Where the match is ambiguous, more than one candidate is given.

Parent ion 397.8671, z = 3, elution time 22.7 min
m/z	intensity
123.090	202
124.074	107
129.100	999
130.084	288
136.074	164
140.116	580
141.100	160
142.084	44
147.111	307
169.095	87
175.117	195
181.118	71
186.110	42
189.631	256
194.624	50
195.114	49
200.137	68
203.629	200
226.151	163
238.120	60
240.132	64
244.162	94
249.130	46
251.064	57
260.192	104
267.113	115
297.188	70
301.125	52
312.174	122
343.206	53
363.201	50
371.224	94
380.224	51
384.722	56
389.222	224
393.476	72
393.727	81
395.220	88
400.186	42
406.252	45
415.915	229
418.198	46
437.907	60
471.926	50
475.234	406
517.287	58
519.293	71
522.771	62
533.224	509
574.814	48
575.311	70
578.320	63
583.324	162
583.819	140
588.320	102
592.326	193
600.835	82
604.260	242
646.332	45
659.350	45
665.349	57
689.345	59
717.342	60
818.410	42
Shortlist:
1. RSSSDALYHR [secure]
PTMs: none
Calculated monoisotopic mass: 1190.5792 Da
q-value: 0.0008
Order taken from the database: R1-S4
Peak identities:
123.090	202	unknown
124.074	107	unknown
129.100	999	unknown
130.084	288	unknown
136.074	164	imm(Y)
140.116	580	unknown
141.100	160	unknown
142.084	44	unknown
147.111	307	unknown
169.095	87	unknown
175.117	195	y1
181.118	71	unknown
186.110	42	unknown
189.631	256	unknown
194.624	50	unknown
195.114	49	unknown
200.137	68	unknown
203.629	200	unknown
226.151	163	unknown
238.120	60	y3^2
240.132	64	unknown
244.162	94	unknown
249.130	46	unknown
251.064	57	unknown
260.192	104	unknown
267.113	115	b5^2
297.188	70	unknown
301.125	52	unknown
312.174	122	y2
343.206	53	unknown
363.201	50	unknown
371.224	94	unknown
380.224	51	unknown
384.722	56	unknown
389.222	224	unknown
393.476	72	unknown
393.727	81	unknown
395.220	88	unknown
400.186	42	b4-H2O
406.252	45	unknown
415.915	229	unknown
418.198	46	b4
437.907	60	unknown
471.926	50	unknown
475.234	406	y3
517.287	58	unknown
519.293	71	unknown
522.771	62	unknown
533.224	509	b5
574.814	48	unknown
575.311	70	unknown
578.320	63	unknown
583.324	162	unknown
583.819	140	unknown
588.320	102	y4
592.326	193	unknown
600.835	82	unknown
604.260	242	b6
646.332	45	unknown
659.350	45	y5
665.349	57	unknown
689.345	59	a7
717.342	60	b7
818.410	42	unknown

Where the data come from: Experimental condition: organism: Nicotiana benthamiana. Proteins were subjected to digestion with trypsin. Instrument used: Orbitrap Exploris 480. Fragmentation used: HCD.